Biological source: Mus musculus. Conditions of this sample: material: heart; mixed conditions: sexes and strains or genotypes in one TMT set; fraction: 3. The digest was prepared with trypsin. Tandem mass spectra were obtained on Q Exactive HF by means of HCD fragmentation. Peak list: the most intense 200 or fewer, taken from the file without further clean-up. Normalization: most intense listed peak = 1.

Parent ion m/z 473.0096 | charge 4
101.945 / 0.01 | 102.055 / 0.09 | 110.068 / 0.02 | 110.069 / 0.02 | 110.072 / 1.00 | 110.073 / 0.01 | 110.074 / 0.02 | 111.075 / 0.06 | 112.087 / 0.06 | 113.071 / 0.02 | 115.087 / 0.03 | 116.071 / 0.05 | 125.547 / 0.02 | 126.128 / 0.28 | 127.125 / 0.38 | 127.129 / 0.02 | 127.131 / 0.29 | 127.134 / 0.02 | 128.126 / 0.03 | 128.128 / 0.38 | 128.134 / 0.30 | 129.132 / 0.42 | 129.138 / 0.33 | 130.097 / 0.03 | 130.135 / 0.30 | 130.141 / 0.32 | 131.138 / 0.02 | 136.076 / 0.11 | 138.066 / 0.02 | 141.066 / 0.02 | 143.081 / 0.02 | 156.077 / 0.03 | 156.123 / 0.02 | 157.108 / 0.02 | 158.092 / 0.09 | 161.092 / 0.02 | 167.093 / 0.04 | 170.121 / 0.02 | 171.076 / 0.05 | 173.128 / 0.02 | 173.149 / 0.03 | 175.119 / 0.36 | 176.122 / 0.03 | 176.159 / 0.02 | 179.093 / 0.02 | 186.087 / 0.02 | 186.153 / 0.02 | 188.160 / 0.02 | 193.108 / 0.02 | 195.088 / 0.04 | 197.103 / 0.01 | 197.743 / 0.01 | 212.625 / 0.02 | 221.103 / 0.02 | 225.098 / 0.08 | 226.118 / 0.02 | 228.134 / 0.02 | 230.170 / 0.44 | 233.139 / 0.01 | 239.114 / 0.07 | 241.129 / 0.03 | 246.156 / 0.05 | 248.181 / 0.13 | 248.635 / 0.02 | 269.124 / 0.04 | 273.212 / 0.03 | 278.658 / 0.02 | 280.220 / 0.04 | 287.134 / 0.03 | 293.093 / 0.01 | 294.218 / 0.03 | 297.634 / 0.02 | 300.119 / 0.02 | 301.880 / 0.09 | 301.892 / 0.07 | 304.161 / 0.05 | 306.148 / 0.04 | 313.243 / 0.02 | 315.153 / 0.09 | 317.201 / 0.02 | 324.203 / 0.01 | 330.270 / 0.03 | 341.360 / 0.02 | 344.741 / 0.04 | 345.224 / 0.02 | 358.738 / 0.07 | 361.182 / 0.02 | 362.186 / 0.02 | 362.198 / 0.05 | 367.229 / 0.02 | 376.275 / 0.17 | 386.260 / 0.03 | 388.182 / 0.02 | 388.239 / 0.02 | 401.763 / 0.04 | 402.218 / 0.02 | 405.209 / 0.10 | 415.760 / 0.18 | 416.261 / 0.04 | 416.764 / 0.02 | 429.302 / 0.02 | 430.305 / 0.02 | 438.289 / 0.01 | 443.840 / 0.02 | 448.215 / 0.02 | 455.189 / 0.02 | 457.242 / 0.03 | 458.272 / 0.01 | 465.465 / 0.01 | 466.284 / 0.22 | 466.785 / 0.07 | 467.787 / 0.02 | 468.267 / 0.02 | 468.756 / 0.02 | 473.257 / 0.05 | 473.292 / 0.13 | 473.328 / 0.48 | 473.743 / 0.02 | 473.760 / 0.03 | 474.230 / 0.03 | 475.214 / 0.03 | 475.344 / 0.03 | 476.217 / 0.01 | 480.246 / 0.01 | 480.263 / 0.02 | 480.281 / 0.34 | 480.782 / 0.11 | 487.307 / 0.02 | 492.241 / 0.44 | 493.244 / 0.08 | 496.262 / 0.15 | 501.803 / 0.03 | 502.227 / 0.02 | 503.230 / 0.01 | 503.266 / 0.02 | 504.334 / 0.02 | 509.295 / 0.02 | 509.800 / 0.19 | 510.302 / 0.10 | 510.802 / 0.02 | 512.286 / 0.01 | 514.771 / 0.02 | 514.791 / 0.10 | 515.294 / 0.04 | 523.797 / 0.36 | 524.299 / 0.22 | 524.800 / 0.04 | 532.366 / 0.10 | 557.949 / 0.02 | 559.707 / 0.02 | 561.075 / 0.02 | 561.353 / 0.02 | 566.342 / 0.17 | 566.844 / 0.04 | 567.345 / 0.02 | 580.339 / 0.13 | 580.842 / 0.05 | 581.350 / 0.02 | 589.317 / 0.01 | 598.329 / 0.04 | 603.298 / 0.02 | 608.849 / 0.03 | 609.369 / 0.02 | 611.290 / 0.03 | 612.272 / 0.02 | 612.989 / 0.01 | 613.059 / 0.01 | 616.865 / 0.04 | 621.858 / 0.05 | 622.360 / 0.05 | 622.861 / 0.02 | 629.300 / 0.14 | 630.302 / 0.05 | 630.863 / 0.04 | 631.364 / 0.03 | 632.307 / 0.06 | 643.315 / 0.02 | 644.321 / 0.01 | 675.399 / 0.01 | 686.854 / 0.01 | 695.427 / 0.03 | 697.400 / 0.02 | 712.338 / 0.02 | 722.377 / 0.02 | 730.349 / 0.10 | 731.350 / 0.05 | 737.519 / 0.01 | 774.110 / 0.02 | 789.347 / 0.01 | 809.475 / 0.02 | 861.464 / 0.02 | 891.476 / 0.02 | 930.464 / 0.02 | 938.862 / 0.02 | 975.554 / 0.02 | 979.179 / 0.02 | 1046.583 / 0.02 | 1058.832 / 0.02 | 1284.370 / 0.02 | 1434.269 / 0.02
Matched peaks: 175.119: y1 +R, 304.161: y2 +E, 405.209: y3 +T, 492.241: y4 +S, 629.300: y5 +H, 315.153: y5++, 730.349: y6 +T, 930.464: y8 +SL, 294.218: b1++ +[+229.1629]-K[+229.1629], 358.738: b2++ +E, 415.760: b3++ +N, 480.281: b4++ +E, 1046.583: b5 +S, 523.797: b5++, 580.339: b6++ +L, 630.863: b7++ +T, 157.108: y1-H2O, 158.092: y1-NH3, 287.134: y2-NH3, 388.182: y3-NH3, 474.230: y4-H2O, 475.214: y4-NH3, 611.290: y5-H2O, 612.272: y5-NH3, 306.148: y5-H2O++, 712.338: y6-H2O, 514.791: b5-H2O++, 621.858: b7-H2O++, 468.756: precursor-NH3++++, 197.103: int(HS-CO), 221.103: int(TH-H2O), 225.098: int(HS), 239.114: int(TH), 455.189: int(HSTE), 102.055: Imm-E, 110.072: Imm-H, 112.087: Imm-R-NH3, 230.170: whole tag, 126.128: tag reporter, 127.125: tag reporter, 127.129: tag reporter, 127.131: tag reporter, 127.134: tag reporter, 128.126: tag reporter, 128.128: tag reporter, 128.134: tag reporter, 129.132: tag reporter, 129.138: tag reporter, 130.135: tag reporter, 130.141: tag reporter, 131.138: tag reporter, 111.075: Imm-H M+1, 176.122: y1 M+1, 416.261: b3++ M+1, 416.764: b3++ M+2, 476.217: y4-NH3 M+1, 480.782: b4++ M+1, 493.244: y4 M+1, 515.294: b5-H2O++ M+1, 524.299: b5++ M+1, 524.800: b5++ M+2, 580.842: b6++ M+1, 622.360: b7-H2O++ M+1, 622.861: b7-H2O++ M+2, 630.302: y5 M+1, 631.364: b7++ M+1, 731.350: y6 M+1
Possible peptides:
- [+229.1629]-K[+229.1629]ENESLTHSTER (prob. 99%)
Modifications: a TMT 6/10/11-plex tag on the N-terminus and a TMT 6/10/11-plex tag on K1
Elemental formula: C73[13C]8H135N21[15N]2O28
Mass error: +2.0 ppm
Bonds covered: 11 of 11
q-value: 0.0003
From protein: Palladin (Palld, Q9ET54)
Position in protein: 1294-1305
Taxon: Mus musculus
Order not fixed by the main ion series: none